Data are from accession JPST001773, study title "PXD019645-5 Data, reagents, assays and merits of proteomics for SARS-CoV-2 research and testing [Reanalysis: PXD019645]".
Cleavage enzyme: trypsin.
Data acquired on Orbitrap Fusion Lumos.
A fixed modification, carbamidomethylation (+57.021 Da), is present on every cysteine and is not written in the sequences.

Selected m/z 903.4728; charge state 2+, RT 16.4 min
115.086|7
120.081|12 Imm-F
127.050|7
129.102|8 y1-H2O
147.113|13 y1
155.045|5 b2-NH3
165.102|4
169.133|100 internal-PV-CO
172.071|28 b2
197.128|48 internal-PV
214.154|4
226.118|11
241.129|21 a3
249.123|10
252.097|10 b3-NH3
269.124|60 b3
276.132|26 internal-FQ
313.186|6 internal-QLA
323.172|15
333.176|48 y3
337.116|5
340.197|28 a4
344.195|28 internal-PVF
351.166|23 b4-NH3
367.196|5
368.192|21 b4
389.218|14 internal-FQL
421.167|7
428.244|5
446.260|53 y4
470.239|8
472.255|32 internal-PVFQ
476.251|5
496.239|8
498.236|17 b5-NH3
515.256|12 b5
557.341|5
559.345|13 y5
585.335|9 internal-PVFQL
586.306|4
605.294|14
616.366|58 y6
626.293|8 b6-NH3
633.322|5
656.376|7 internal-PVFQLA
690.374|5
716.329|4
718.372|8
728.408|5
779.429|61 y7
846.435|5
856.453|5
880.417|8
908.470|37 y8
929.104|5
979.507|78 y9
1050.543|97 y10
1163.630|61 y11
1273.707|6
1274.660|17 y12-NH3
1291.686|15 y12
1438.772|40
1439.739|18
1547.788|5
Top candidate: GNPVFQLAAEYGLLGEK - almost certain
Precursor error: -2.7 ppm
Backbone bonds with an ion: 14 of 16
Neutral mass: 1804.931 Da